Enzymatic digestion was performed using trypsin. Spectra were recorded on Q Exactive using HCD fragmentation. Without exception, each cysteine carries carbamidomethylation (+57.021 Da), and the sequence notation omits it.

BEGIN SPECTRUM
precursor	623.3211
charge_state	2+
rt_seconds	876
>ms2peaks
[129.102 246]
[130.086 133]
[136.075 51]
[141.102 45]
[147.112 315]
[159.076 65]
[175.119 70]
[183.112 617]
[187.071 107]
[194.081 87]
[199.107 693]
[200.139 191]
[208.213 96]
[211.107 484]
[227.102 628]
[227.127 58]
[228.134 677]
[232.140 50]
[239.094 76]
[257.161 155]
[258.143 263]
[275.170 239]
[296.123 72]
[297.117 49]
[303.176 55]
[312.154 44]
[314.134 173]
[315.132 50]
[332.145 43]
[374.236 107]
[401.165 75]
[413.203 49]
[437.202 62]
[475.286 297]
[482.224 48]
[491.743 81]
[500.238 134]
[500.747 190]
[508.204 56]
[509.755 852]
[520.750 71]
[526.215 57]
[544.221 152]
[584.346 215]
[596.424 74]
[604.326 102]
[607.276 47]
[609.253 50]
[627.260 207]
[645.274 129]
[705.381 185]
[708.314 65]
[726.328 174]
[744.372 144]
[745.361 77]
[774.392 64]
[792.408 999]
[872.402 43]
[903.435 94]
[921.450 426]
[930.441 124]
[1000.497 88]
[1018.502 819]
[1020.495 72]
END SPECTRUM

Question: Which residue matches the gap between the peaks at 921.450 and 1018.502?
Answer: Between the peaks lies a gap of 97.052, matching proline (P), for which the residue mass is 97.053.

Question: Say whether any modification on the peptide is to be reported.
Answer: No modification to report.

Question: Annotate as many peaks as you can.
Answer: 147.112 (y_1), 275.170 (y_2), 374.236 (y_3), 475.286 (y_4), 604.326 (y_5), 705.381 (y_6), 792.408 (y_7), 921.450 (y_8), 1018.502 (y_9), 509.755 (y_9++), 228.134 (b_2), 872.402 (b_8), 129.102 (y_1-H2O), 130.086 (y_1-NH3), 257.161 (y_2-H2O), 258.143 (y_2-NH3), 774.392 (y_7-H2O), 903.435 (y_8-H2O), 1000.497 (y_9-H2O), 500.747 (y_9-H2O++), 211.107 (b_2-NH3), 437.202 (b_4-NH3), 200.139 (a_2), 199.107 (internal-PE-CO), 227.102 (internal-PE), 296.123 (internal-PES-H2O), 314.134 (internal-PES), 332.145 (internal-TET), 544.221 (internal-PESTE), 645.274 (internal-PESTET)

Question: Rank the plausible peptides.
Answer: LNPESTETVQK 0.99

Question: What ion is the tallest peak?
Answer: Peak at m/z 792.408, assigned y_7: the last 7 residues (STETVQK), charge 1+.

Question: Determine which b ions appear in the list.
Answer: b2 and b8.